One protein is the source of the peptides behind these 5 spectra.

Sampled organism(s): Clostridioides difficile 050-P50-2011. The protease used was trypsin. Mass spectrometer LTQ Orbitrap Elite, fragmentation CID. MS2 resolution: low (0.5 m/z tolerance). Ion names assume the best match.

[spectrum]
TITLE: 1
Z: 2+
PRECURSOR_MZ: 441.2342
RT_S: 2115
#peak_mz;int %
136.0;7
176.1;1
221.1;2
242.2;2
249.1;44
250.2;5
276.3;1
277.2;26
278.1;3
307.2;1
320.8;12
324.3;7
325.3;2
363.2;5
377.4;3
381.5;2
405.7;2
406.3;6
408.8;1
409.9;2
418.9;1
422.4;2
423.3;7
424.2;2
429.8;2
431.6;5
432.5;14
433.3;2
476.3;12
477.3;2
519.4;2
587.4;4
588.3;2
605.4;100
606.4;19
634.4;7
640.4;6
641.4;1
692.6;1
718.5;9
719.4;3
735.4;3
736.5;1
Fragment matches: 363.2: y3 +SEK, 476.3: y4 +I, 605.4: y5 +E, 718.5: y6 +L, 277.2: b2 +YL, 406.3: b3 +E, 519.4: b4 +I, 606.4: b5 +S, 735.4: b6 +E, 587.4: y5-H2O, 249.1: a2, 432.5: precursor-H2O++, 477.3: y4 isotope, 719.4: y6 isotope, 736.5: b6 isotope
Proposed peptide: YLEISEK (0.99)

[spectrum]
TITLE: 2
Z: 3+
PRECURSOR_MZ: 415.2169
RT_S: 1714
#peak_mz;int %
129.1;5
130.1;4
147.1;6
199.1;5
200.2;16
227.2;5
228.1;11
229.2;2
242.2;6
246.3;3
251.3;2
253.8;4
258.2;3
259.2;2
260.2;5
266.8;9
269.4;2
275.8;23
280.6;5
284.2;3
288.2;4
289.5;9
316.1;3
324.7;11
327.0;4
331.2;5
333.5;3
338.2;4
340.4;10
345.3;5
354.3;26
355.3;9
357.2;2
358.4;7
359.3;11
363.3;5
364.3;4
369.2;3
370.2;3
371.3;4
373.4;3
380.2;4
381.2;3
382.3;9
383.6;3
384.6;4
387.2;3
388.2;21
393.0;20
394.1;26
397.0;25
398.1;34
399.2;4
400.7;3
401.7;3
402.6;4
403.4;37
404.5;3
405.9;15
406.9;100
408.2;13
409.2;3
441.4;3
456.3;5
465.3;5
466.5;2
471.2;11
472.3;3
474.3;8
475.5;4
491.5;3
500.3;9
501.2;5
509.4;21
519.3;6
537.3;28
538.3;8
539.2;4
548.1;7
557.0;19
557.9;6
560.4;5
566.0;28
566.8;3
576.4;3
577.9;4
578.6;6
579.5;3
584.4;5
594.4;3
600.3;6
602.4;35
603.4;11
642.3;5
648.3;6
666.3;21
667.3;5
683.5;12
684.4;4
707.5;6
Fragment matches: 147.1: y1 +K, 408.2: y3 +NM(ox), 537.3: y4 +E, 666.3: y5 +E, 509.4: y8++ +HTL, 566.0: y9++ +I, 227.2: b2 +LI, 465.3: b4 +HT, 354.3: b6++ +LE, 409.2: y3 isotope, 538.3: y4 isotope, 667.3: y5 isotope
Proposed peptide: LIHTLEENM(ox)K (0.99)

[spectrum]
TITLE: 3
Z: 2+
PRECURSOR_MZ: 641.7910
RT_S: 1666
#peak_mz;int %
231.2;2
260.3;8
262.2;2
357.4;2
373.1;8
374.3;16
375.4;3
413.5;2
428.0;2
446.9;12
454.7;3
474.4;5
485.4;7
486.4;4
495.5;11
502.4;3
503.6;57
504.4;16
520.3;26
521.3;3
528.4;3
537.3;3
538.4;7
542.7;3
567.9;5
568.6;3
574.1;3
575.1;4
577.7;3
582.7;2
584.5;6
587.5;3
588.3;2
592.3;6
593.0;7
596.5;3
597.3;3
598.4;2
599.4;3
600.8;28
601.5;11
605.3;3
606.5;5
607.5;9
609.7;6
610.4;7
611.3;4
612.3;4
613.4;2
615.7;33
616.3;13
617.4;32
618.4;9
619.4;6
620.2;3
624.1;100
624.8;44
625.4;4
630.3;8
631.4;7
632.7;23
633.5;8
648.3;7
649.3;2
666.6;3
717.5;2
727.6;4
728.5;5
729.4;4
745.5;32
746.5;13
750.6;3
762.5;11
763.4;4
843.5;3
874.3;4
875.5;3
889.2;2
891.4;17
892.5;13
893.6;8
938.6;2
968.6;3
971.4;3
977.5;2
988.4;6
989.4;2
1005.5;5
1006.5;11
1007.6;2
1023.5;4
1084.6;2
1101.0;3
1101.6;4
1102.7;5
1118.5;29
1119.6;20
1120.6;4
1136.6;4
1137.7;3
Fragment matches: 260.3: y2 +LK, 374.3: y3 +N, 617.4: y5 +NE, 745.5: y6 +Q, 892.5: y7 +M(ox), 446.9: y7++, 503.6: y8++ +N, 1023.5: b8, 599.4: y5-H2O, 520.3: b4-H2O, 648.3: b5-H2O, 891.4: b7-H2O, 1005.5: b8-H2O, 1118.5: b9-H2O, 373.1: b3-H2O or y6++, 1006.5: y8 or b8-NH3, 632.7: precursor-H2O++, 375.4: y3 isotope, 618.4: y5 isotope, 746.5: y6 isotope, 893.6: y7 isotope, 1119.6: b9-H2O isotope
Proposed peptide: EFNM(ox)QNENLK (0.99)

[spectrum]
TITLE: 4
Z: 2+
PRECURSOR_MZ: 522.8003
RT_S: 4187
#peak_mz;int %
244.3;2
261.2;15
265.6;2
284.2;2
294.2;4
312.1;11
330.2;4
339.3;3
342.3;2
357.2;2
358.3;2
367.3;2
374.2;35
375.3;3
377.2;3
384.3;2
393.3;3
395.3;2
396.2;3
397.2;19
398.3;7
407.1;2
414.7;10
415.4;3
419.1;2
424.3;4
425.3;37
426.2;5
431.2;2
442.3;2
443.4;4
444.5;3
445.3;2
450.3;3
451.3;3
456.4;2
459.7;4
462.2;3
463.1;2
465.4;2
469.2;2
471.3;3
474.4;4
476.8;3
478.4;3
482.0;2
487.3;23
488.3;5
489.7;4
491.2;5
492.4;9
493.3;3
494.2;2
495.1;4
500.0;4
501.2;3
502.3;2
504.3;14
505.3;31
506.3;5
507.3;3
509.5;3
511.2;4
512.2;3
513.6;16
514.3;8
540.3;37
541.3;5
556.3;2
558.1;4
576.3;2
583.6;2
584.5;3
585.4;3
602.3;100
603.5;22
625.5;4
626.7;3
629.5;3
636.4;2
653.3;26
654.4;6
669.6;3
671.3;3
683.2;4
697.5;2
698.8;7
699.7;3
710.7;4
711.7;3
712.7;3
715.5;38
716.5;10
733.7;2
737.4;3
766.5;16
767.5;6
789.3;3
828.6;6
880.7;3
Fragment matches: 261.2: y2 +NK, 374.2: y3 +L, 487.3: y4 +I, 602.3: y5 +D, 715.5: y6 +I, 828.6: y7 +I, 414.7: y7++, 330.2: b3 +ESI, 357.2: y3-NH3, 312.1: b3-H2O, 425.3: b4-H2O, 540.3: b5-H2O, 653.3: b6-H2O, 766.5: b7-H2O, 513.6: precursor-H2O++, 375.3: y3 isotope, 426.2: b4-H2O isotope, 488.3: y4 isotope, 541.3: b5-H2O isotope, 603.5: y5 isotope, 654.4: b6-H2O isotope, 716.5: y6 isotope, 767.5: b7-H2O isotope
Proposed peptide: ESIIDILNK (0.99)

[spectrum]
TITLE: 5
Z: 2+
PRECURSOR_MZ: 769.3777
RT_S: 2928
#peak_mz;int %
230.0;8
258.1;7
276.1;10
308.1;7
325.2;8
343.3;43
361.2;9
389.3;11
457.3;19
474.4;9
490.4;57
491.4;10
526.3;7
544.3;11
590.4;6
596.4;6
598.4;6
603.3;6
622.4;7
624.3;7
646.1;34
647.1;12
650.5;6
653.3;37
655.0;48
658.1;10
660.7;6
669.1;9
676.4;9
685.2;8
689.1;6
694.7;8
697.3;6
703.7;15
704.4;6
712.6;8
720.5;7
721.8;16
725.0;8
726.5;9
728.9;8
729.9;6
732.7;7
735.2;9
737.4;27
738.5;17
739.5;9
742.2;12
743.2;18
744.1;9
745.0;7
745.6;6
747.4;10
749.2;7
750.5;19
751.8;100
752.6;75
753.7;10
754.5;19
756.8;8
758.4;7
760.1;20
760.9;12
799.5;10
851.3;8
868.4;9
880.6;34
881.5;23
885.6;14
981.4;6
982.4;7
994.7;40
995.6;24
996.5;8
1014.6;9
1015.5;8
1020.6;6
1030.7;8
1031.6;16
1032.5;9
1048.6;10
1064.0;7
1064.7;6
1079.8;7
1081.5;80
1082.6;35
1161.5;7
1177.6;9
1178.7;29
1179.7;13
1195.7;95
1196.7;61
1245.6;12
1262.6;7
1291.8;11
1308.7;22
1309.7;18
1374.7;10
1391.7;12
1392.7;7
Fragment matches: 276.1: y2 +EK, 389.3: y3 +L, 490.4: y4 +T, 653.3: y5 +Y, 880.6: y7 +LN, 994.7: y8 +N, 1081.5: y9 +S, 1195.7: y10 +N, 598.4: y10++, 1308.7: y11 +L, 655.0: y11++, 712.6: y12++ +D, 343.3: b3 +NDL, 457.3: b4 +N, 544.3: b5 +S, 885.6: b8 +NLN, 1048.6: b9 +Y, 1262.6: b11 +TL, 1391.7: b12 +E, 258.1: y2-H2O, 1291.8: y11-NH3, 325.2: b3-H2O, 526.3: b5-H2O, 754.5: b7-NH3, 868.4: b8-NH3, 1245.6: b11-NH3, 1374.7: b12-NH3, 1020.6: a9, 491.4: y4 isotope, 881.5: y7 isotope, 995.6: y8 isotope, 1082.6: y9 isotope, 1196.7: y10 isotope, 1309.7: y11 isotope, 1392.7: b12 isotope
Proposed peptide: NDLNSNLNYTLEK (0.99)

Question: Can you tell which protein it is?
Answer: Chromosome partition protein Smc (smc, A0AB74R098).

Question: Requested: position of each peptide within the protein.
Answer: YLEISEK (215-221), ESIIDILNK (386-394), EFNMQNENLK (443-452), NDLNSNLNYTLEK (755-767), LIHTLEENMK (1017-1026).

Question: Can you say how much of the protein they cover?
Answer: Covered residues: 49/1184 (4%).